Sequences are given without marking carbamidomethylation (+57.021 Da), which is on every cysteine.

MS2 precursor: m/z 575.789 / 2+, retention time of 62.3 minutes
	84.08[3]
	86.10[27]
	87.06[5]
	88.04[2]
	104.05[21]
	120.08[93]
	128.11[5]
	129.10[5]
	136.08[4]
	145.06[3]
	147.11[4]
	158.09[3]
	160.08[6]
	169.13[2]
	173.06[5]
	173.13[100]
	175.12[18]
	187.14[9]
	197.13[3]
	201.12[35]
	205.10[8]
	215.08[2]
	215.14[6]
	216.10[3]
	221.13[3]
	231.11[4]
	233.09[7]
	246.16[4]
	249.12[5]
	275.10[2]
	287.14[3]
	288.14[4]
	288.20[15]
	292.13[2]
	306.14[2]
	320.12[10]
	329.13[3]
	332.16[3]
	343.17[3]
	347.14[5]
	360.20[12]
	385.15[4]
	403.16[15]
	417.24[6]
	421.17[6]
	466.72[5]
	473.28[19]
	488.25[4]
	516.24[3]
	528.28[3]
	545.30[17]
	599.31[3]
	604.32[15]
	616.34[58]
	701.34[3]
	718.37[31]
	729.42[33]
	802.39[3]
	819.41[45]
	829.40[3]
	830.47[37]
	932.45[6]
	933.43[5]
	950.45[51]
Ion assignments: [(86.10, "L/I immonium"), (87.06, "N immonium"), (104.05, "M immonium"), (158.09, "y1-17"), (173.13, "a2"), (175.12, "y1"), (201.12, "b2"), (205.10, "int(MT-28)"), (215.08, "int(MT-18)"), (216.10, "int(TN)"), (233.09, "int(MT)"), (246.16, "y2"), (332.16, "b3"), (343.17, "y3-17"), (347.14, "int(MTN)"), (360.20, "y3"), (466.72, "y8-18^2"), (473.28, "y4"), (604.32, "y5"), (701.34, "y6-17"), (718.37, "y6"), (802.39, "y7-17"), (819.41, "y7"), (932.45, "y8-18"), (933.43, "y8-17"), (950.45, "y8")]
Assignment: SIMTNMLNAR
Posterior probability: 0.99
Elemental formula: C46H83N15O15S2 | Calculated mass: 1149.5634 Da | Matched intensity: 53% | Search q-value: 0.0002 | Measured neutral mass: 1149.563 Da | Order not shown by the fragments: S1-I2

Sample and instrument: Source species: Segatella baroniae B14. Experimental condition: strain: B14; material: cells; medium: M2-B. Digestion of the proteins employed trypsin. Fragmentation: HCD; instrument: Q Exactive HF.